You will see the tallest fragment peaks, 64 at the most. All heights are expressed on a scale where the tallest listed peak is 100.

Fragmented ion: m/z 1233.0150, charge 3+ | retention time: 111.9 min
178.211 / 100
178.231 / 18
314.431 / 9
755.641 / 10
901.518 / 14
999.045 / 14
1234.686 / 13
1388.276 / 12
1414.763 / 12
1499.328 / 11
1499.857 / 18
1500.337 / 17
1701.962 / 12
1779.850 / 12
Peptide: GSGLLGSQPQPVIPASVIPEELISQAQVVLQGK(gg)SR
Probability correct: 60%
Not ruled out: other, 40%
Fragment ions:
178.211 / 100 [unassigned]
178.231 / 18 [unassigned]
314.431 / 9 [unassigned]
755.641 / 10 [unassigned]
901.518 / 14 [y7]
999.045 / 14 [unassigned]
1234.686 / 13 [b13]
1388.276 / 12 [unassigned]
1414.763 / 12 [y12]
1499.328 / 11 [y27²⁺]
1499.857 / 18 [unassigned]
1500.337 / 17 [unassigned]
1701.962 / 12 [b18]
1779.850 / 12 [unassigned]

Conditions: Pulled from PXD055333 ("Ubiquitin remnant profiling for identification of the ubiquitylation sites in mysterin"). In terms of species, the sample is from Homo sapiens. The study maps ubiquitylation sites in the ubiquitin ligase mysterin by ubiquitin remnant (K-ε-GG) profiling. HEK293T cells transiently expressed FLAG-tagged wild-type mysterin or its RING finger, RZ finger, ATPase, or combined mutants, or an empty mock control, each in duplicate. The sample: strain: HEK293T; material: cells; genotype: mysterin wild type overexpression; extract: K-ε-GG ubiquitin remnant peptide enrichment. The peptides come from proteins digested with trypsin. These are HCD spectra acquired on Orbitrap Fusion Lumos.